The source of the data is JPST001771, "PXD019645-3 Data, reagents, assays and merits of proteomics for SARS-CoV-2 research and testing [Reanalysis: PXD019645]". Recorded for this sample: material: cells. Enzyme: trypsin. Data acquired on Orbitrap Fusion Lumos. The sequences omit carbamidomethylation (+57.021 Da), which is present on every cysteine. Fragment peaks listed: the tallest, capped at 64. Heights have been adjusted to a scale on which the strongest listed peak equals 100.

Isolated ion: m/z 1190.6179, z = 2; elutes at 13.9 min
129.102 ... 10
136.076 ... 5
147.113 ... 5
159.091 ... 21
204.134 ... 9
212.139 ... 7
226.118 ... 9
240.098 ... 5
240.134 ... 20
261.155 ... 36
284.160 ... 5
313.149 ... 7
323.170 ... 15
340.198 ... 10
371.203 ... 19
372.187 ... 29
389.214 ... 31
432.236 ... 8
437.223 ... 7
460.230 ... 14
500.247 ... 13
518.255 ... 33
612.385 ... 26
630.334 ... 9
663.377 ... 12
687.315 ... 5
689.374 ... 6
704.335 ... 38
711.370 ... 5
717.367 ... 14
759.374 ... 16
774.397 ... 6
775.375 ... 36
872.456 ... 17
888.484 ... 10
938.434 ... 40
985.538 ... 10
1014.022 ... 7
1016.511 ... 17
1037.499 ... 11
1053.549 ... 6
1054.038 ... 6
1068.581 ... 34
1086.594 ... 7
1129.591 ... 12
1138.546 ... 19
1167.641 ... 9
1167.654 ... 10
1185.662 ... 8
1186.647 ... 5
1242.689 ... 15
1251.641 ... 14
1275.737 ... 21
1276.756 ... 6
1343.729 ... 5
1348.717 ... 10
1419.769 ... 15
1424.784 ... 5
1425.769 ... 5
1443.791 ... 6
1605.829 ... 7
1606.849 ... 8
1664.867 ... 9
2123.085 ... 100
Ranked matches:
1. GSLPPQHGLELLTVYAWEQGGK [0.99]
Calculated monoisotopic mass: 2379.2223 Da | Bonds covered: 15 of 21 | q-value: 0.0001 | Precursor neutral mass: 2379.221 Da
Assignments: y1 = 147.11; y2 = 204.13; y3 = 261.16; y4 = 389.21; y5 = 518.26; y6 = 704.34; y7 = 775.38; y8 = 938.43; y9 = 1037.50; y10 = 1138.55; y11 = 1251.64; y14 = 1606.85; y19 = 2123.09; b7 = 717.37; b8 = 774.40; b10 = 1016.51; b11 = 1129.59; b12 = 1242.69; b13 = 1343.73; y1-H2O = 129.10; y4-H2O = 371.20; y4-NH3 = 372.19; y5-H2O = 500.25; y6-NH3 = 687.32; b3-H2O = 240.13; b14-H2O = 1424.78; b14-NH3 = 1425.77; a7 = 689.37; int PQ = 226.12; int PPQ = 323.17; int PPQH = 460.23; int PPQHGL = 630.33; imm Y = 136.08; imm W = 159.09